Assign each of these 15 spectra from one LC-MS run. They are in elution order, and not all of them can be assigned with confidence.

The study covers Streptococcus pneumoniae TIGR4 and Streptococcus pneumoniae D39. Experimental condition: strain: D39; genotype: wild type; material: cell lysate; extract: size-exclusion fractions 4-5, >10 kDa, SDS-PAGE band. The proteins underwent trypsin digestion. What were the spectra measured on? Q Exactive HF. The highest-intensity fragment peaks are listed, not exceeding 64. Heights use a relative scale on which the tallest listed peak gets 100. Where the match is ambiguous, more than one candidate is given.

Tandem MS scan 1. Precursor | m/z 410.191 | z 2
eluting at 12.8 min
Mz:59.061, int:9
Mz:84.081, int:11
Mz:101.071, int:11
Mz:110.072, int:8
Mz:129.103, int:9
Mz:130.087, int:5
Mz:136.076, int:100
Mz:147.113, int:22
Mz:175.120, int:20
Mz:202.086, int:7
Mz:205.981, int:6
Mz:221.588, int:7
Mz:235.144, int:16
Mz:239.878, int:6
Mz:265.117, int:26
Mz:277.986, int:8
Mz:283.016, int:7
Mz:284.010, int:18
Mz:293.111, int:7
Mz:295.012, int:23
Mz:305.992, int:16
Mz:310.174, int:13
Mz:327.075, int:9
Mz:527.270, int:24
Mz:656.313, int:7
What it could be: {"YESGAHR": "55%"}
Precursor neutral mass: 818.367 Da
Matched peaks: 136.076 (Imm-Y), 265.117 (a2), 527.270 (y5), 175.120 (y1), 110.072 (Imm-H), 293.111 (b2), 656.313 (y6)

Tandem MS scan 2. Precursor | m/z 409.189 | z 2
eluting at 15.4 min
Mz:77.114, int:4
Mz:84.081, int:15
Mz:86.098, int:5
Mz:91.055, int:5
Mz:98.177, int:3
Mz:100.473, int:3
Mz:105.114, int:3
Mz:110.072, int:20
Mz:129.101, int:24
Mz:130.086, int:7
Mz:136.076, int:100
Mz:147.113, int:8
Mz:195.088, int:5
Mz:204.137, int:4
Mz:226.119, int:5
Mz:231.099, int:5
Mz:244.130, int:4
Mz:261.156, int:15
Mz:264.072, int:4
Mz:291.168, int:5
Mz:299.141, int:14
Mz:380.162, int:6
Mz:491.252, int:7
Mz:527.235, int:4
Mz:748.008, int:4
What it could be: not identified
Precursor neutral mass: 816.363 Da

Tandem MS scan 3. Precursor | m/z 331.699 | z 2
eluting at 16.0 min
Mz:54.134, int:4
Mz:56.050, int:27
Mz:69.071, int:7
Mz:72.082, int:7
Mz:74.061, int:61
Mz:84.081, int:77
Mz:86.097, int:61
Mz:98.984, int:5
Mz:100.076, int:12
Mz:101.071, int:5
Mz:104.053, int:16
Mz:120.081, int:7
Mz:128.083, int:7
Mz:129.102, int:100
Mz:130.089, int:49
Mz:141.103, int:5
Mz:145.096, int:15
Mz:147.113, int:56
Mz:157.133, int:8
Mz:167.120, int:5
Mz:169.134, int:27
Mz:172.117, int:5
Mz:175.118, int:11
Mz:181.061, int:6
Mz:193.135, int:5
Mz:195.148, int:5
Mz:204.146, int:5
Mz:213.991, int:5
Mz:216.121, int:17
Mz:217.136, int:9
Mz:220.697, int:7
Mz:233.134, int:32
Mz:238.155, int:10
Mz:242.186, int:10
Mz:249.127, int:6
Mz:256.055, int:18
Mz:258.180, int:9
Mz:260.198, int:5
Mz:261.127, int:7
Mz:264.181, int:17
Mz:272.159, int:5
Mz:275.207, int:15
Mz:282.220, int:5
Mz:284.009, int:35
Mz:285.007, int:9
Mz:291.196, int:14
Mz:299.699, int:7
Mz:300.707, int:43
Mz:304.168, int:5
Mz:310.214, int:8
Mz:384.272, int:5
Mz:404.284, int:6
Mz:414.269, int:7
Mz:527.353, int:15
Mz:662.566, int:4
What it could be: unknown
Precursor neutral mass: 661.383 Da

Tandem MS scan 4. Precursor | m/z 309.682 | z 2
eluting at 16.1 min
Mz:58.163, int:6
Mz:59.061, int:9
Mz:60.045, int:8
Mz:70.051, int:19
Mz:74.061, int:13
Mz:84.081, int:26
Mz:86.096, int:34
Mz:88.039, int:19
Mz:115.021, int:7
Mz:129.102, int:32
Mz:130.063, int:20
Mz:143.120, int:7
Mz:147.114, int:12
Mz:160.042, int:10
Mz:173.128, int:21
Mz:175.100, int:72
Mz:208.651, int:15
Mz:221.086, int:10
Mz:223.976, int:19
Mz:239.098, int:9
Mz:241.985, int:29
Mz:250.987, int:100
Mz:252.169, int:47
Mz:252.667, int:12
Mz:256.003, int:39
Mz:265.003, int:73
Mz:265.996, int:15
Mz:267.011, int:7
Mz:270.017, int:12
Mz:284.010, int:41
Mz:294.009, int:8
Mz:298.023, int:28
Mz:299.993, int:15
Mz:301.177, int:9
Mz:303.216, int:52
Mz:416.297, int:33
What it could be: no reliable match
Precursor neutral mass: 617.349 Da

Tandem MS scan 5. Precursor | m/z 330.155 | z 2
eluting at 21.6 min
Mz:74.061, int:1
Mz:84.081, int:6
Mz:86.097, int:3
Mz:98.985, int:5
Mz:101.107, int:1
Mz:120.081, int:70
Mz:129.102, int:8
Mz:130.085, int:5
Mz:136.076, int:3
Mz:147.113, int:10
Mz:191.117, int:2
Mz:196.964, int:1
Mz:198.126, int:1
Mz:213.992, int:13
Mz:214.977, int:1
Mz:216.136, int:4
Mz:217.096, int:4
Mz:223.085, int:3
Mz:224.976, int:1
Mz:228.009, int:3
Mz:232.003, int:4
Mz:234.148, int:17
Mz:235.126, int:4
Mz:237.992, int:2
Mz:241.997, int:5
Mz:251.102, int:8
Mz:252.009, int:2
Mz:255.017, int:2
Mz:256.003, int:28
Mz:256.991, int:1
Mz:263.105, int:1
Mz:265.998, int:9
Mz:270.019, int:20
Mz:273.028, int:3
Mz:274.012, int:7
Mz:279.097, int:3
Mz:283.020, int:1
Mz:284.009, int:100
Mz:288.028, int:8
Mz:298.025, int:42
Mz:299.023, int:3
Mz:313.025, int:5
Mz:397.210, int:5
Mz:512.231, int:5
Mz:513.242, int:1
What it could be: none found
Precursor neutral mass: 658.295 Da

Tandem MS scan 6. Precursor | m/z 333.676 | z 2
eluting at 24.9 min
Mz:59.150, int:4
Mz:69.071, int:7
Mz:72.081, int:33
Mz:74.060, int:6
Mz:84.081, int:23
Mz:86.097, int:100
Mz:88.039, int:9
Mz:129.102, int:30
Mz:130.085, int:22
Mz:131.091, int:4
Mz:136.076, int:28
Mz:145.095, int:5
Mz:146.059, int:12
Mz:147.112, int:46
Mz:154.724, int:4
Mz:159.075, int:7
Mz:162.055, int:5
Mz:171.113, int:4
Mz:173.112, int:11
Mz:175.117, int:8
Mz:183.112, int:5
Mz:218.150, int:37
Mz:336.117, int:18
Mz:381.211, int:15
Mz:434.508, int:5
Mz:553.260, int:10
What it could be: no reliable match
Precursor neutral mass: 665.337 Da

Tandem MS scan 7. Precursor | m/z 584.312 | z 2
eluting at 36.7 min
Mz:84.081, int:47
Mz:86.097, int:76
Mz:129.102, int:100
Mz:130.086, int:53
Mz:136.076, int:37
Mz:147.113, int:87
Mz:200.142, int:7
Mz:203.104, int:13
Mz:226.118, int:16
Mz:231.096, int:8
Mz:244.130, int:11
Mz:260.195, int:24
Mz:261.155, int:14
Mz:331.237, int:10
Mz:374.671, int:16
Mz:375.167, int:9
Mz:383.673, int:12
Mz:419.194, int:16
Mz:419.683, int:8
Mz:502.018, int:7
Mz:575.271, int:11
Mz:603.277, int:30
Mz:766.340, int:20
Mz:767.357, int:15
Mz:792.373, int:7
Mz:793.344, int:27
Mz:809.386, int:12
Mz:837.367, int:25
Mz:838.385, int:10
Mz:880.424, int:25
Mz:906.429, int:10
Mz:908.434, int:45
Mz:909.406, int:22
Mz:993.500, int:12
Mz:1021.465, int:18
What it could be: {"RASSNSYAAIK": "60%"}
Precursor neutral mass: 1166.609 Da
Matched peaks: 129.102 (y1-H2O), 147.113 (y1), 86.097 (Imm-L/I), 130.086 (y1-NH3), 84.081 (Imm-K-NH3), 908.434 (b9), 136.076 (Imm-Y), 603.277 (b6), 837.367 (b8), 880.424 (a9), 260.195 (y2), 766.340 (b7), 374.671 (b7-H2O(2+)), 419.194 (b8(2+)), 383.673 (b7(2+)), 809.386 (a8), 993.500 (y10-H2O), 331.237 (y3), 375.167 (b7-NH3(2+))

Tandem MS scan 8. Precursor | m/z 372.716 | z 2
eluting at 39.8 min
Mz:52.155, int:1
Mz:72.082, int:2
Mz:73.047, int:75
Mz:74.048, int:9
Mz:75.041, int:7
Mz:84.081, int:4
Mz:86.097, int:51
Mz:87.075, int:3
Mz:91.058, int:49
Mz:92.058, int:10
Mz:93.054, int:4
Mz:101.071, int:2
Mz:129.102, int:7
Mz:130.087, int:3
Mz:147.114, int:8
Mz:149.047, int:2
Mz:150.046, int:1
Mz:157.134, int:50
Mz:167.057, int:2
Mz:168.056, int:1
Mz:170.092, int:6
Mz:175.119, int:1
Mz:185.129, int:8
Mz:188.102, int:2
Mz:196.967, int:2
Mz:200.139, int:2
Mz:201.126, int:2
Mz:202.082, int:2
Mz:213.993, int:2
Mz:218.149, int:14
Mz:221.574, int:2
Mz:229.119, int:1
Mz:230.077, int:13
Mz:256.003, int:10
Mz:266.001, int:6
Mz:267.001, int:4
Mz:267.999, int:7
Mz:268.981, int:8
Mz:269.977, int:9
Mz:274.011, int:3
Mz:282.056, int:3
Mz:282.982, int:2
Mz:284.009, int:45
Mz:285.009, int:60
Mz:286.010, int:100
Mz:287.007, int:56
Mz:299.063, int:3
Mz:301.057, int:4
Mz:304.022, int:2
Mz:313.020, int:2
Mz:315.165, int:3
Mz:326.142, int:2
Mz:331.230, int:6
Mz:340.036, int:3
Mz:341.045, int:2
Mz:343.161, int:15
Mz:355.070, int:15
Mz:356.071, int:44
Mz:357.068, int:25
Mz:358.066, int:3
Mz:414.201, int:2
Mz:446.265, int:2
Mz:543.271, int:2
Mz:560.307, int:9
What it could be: {"ALNDLAK": "75%"}
Precursor neutral mass: 743.417 Da
Matched peaks: 86.097 (Imm-L/I), 157.134 (a2), 218.149 (y2), 560.307 (y5), 147.114 (y1), 185.129 (b2), 129.102 (y1-H2O), 331.230 (y3), 84.081 (Imm-K-NH3), 130.087 (y1-NH3), 201.126 (y2-NH3), 543.271 (y5-NH3), 414.201 (b4), 200.139 (y2-H2O), 446.265 (y4)

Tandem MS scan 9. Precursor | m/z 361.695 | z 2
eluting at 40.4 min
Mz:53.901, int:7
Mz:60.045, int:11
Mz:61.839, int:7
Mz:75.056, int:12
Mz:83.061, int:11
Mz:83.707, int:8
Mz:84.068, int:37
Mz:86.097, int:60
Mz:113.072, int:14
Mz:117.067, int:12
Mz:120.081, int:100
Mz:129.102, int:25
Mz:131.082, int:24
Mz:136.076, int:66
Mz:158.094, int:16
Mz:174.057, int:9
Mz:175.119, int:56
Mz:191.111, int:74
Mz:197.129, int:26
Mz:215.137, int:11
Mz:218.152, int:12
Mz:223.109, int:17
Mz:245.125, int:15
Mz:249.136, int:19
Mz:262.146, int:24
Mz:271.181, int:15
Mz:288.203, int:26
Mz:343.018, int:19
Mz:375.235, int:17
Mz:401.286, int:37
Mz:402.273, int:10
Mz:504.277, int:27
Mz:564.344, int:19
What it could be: no reliable match
Precursor neutral mass: 721.375 Da

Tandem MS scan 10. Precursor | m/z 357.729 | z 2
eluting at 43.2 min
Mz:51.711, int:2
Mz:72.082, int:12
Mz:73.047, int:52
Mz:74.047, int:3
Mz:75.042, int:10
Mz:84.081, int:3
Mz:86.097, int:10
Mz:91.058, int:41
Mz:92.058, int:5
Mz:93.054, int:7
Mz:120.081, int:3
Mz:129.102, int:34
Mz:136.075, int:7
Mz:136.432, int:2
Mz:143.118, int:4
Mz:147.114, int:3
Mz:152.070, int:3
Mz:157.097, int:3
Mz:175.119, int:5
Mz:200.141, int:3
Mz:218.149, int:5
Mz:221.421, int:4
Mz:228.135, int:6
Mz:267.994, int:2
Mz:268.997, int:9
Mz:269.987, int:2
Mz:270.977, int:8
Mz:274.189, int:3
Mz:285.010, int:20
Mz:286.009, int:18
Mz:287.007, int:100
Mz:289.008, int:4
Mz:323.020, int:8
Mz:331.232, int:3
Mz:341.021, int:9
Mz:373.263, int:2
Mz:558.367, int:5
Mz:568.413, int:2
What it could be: {"GVGGLLAK": "55%"}
Precursor neutral mass: 713.443 Da
Matched peaks: 129.102 (a2), 72.082 (Imm-V), 86.097 (Imm-L/I), 218.149 (y2), 558.367 (y6), 157.097 (b2), 147.114 (y1), 331.232 (y3), 84.081 (Imm-K-NH3)

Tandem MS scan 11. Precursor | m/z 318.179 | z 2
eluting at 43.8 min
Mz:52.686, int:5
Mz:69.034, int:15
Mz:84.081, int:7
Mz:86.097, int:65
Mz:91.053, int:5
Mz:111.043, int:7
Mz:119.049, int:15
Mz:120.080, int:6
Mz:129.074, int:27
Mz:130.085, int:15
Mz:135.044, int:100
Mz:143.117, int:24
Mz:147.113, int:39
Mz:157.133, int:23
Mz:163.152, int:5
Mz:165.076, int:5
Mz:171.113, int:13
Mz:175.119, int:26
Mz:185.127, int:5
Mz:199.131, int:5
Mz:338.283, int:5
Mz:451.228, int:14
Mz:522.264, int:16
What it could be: no confident match
Precursor neutral mass: 634.343 Da

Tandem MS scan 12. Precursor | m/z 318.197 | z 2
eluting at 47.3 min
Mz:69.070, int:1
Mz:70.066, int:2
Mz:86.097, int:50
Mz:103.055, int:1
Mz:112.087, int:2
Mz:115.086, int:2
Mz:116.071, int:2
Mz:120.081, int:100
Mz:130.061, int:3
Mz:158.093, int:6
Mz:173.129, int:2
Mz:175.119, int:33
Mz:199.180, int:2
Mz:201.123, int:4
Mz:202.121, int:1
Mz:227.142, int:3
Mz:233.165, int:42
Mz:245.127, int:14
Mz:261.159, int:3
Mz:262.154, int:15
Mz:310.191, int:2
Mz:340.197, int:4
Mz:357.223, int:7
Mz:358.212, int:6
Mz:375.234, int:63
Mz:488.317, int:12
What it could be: not identified
Precursor neutral mass: 634.379 Da

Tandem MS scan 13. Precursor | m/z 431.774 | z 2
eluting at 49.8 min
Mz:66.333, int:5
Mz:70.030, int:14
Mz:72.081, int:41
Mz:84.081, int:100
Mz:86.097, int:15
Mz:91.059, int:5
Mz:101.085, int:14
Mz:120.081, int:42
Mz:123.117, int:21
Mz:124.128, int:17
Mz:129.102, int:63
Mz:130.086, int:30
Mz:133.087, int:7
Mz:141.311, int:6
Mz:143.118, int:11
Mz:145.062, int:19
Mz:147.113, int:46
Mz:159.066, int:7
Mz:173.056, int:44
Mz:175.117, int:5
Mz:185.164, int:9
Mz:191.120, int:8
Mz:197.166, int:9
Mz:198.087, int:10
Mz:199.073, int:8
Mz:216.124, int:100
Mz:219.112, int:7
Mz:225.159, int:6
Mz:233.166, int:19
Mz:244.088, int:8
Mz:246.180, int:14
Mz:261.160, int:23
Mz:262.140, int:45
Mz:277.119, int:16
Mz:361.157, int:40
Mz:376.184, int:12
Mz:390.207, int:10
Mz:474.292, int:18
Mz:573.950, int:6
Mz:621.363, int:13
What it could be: {"KLFEVVK": "65%", "LKFLVDK": "5%"}
Precursor neutral mass: 861.533 Da
Matched peaks (top candidate): 84.081 (Imm-K-NH3), 129.102 (y1-H2O), 147.113 (y1), 120.081 (Imm-F), 72.081 (Imm-V), 130.086 (y1-NH3), 474.292 (y4), 86.097 (Imm-L/I), 246.180 (y2), 621.363 (y5), 376.184 (int FEV), 225.159 (b2-NH3)

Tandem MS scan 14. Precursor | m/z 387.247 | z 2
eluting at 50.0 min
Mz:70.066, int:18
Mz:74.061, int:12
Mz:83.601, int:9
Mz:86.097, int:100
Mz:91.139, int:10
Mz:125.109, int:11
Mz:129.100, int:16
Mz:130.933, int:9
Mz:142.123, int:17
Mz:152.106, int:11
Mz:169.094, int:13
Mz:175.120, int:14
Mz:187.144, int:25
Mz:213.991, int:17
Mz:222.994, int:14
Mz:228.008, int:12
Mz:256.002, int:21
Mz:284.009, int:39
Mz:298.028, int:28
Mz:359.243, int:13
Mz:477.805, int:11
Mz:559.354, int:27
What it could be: {"LTSLIAR": "50%"}
Precursor neutral mass: 772.479 Da
Matched peaks: 86.097 (Imm-L/I), 559.354 (y5), 187.144 (a2), 175.120 (y1), 359.243 (y3), 74.061 (Imm-T)

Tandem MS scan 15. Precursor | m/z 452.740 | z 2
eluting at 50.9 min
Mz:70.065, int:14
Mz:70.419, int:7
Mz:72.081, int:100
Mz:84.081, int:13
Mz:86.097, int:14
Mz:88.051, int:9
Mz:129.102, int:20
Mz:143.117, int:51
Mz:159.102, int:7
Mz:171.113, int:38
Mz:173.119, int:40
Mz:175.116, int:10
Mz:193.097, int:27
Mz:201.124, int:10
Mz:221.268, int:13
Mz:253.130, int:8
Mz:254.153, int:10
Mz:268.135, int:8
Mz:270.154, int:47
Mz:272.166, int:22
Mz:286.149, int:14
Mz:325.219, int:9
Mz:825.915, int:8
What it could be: not identified
Precursor neutral mass: 903.465 Da